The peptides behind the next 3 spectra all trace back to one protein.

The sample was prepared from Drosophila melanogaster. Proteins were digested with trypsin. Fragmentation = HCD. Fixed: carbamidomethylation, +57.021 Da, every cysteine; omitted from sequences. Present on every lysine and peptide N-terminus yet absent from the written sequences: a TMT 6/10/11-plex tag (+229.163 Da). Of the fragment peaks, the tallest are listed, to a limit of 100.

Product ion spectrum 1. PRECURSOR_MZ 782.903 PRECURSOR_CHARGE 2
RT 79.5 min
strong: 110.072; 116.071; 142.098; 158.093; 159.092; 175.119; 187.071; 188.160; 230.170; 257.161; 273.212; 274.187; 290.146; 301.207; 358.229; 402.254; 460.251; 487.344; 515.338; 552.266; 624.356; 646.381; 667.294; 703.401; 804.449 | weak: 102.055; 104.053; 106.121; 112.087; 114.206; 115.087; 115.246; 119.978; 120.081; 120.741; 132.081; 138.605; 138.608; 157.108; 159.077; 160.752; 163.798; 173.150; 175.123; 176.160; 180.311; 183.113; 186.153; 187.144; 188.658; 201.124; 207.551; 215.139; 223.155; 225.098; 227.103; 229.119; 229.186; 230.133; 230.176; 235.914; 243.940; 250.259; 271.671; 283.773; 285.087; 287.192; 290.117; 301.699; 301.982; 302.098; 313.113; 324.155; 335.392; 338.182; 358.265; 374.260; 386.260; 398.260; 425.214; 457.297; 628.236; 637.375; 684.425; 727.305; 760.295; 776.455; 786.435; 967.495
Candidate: ATLMGTWDGEVR - 99%
Fragment annotation: 102.06 is imm. E, 104.05 is imm. M, 112.09 is imm. R-NH3, 157.11 is y1-H2O, 158.09 is y1-NH3, 159.08 is GT internal, 159.09 is imm. W, 175.12 is y1, 187.07 is GE internal, 187.14 is TL-CO internal, 201.12 is EV-CO internal, 215.14 is TL internal, 229.12 is EV internal, 230.17 is whole tag, 257.16 is y2-NH3, 273.21 is a1, 274.19 is y2, 290.12 is MGT internal, 301.21 is b1, 302.10 is DGE internal, 374.26 is a2, 402.25 is b2, 460.25 is y4, 487.34 is a3, 515.34 is b3, 646.38 is b4, 703.40 is b5, 776.46 is a6, 786.44 is b6-H2O, 804.45 is b6

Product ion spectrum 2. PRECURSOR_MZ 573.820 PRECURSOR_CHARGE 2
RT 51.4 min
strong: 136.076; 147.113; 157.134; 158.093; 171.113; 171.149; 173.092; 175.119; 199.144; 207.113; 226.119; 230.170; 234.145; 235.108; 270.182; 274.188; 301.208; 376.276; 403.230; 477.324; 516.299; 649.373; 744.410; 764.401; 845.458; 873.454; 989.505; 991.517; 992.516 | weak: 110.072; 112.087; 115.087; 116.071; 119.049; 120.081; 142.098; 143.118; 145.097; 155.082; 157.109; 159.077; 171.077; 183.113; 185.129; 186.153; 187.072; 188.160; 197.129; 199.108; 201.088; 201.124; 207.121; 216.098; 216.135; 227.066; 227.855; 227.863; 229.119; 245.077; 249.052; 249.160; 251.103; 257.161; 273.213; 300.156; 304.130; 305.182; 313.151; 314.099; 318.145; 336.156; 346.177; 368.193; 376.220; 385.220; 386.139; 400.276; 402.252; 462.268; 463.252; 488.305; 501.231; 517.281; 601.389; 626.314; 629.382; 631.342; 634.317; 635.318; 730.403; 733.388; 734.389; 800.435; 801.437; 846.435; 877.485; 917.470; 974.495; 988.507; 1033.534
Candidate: ATNLDEVR - 99%
Fragment annotation: 112.09 is imm. R-NH3, 157.11 is y1-H2O, 158.09 is y1-NH3, 175.12 is y1, 230.17 is whole tag, 257.16 is y2-NH3, 273.21 is a1, 274.19 is y2, 301.21 is b1, 385.22 is y3-H2O, 402.25 is b2, 403.23 is y3, 488.31 is a3, 501.23 is y4-NH3, 516.30 is b3, 601.39 is a4, 629.38 is b4, 631.34 is y5, 744.41 is b5, 845.46 is a6, 846.44 is y7, 873.45 is b6

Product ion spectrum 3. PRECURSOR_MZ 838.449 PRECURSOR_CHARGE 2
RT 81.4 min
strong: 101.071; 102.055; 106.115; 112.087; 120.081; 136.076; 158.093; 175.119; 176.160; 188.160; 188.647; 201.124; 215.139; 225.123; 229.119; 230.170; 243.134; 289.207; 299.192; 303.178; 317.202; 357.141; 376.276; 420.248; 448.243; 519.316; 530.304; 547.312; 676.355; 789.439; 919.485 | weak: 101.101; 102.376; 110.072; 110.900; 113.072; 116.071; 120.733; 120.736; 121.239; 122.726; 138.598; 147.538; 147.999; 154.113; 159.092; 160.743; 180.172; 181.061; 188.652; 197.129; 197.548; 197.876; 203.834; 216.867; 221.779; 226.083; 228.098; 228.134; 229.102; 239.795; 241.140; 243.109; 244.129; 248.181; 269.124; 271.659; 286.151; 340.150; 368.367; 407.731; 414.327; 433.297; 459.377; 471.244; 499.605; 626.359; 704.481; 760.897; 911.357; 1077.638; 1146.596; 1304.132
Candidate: SMVELELDINQR - 99%
Fragment annotation: 101.07 is imm. Q, 102.06 is imm. E, 112.09 is imm. R-NH3, 158.09 is y1-NH3, 175.12 is y1, 230.17 is whole tag, 286.15 is y2-NH3, 289.21 is a1, 303.18 is y2, 317.20 is b1, 420.25 is a2, 448.24 is b2, 471.24 is VELE internal, 519.32 is a3, 530.30 is y4, 547.31 is b3, 676.36 is b4, 789.44 is b5, 1146.60 is b8

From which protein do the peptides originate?
Ubiquitin carboxyl-terminal hydrolase (Usp5, Q9VZU7).

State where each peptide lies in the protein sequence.
ATLMGTWDGEVR (168-179), SMVELELDINQR (298-309), ATNLDEVR (496-503).

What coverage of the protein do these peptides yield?
The peptides include 32 of the 827 residues of the protein (4%).